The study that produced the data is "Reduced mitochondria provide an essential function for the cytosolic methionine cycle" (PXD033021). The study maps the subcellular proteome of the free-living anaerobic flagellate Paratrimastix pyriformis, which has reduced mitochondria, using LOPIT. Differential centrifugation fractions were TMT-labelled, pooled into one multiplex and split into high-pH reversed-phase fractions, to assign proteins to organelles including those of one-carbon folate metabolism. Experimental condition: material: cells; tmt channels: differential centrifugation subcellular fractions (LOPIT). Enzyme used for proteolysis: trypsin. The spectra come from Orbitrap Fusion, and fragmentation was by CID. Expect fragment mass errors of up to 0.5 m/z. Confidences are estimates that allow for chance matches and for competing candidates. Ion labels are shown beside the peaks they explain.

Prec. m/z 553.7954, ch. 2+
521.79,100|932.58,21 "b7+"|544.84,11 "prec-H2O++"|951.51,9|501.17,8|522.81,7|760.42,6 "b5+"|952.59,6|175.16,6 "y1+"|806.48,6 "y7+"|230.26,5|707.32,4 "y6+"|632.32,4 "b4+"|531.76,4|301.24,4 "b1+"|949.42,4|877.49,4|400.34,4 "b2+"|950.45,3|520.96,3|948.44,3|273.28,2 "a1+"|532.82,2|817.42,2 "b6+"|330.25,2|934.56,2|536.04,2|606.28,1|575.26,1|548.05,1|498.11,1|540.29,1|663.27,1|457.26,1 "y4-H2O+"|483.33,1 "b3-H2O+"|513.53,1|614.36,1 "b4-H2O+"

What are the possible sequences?
[+229.1629]-AVTMQGDR
P(correct): 99%

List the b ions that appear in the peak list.
b1, b2, b4, b5, b6 and b7.

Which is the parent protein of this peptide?
Intraflagellar transport protein 122 homolog (PAPYR_6413, A0ABQ8UJX9), residues 901 to 908.

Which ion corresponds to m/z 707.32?
m/z 707.32 corresponds to y6+, i.e. the last 6 residues (TMQGDR), charge 1+.

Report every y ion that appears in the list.
y1, y6 and y7.